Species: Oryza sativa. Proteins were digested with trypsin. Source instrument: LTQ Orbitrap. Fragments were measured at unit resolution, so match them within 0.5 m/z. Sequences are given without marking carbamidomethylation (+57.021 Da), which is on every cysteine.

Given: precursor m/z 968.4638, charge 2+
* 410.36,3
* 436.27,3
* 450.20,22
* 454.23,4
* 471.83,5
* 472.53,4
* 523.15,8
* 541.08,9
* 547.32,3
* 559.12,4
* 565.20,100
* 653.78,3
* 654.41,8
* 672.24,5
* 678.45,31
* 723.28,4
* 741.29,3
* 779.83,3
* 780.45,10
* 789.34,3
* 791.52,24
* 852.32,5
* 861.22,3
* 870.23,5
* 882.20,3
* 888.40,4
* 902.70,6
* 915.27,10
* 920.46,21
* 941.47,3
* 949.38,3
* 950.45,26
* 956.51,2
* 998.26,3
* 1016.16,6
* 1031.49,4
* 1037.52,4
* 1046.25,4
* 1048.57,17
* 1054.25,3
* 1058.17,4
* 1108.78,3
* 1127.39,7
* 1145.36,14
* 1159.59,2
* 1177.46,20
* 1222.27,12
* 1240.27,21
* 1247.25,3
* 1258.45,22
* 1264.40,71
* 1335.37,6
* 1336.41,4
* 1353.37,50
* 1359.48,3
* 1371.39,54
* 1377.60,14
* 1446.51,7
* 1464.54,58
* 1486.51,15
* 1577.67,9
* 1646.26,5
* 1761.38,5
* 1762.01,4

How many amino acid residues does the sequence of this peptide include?
17 residues long.

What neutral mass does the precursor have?
With 1.00728 as the proton mass, (m/z − 1.00728) × 2 = 1934.913 Da.

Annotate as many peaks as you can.
450.20 y(3); 565.20 y(4); 678.45 y(5); 791.52 y(6); 920.46 y(7); 1048.57 y(8); 1177.46 y(9); 1264.40 y(10); 1377.60 y(11); 1464.54 y(12); 1577.67 y(13); 789.34 y(13)²⁺; 559.12 b(6); 672.24 b(7); 888.40 b(9); 1145.36 b(11); 1258.45 b(12); 1371.39 b(13); 1486.51 b(14); 1031.49 y(8)-NH3; 1159.59 y(9)-H2O; 1359.48 y(11)-H2O; 1446.51 y(12)-H2O; 780.45 y(13)-H2O²⁺; 454.23 b(5)-H2O; 541.08 b(6)-H2O; 654.41 b(7)-H2O; 741.29 b(8)-H2O; 1127.39 b(11)-H2O

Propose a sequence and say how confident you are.
TGSLISLSEQELIDCDR
How sure: 99%

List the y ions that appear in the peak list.
y3, y4, y5, y6, y7, y8, y9, y10, y11, y12 and y13.

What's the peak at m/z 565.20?
You are looking at y(4) at m/z 565.20, which corresponds to the last 4 residues (DCDR), charge 1+.

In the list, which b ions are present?
b6, b7, b9, b11, b12, b13 and b14.

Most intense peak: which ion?
That peak, m/z 565.20, is y(4): the last 4 residues (DCDR), charge 1+.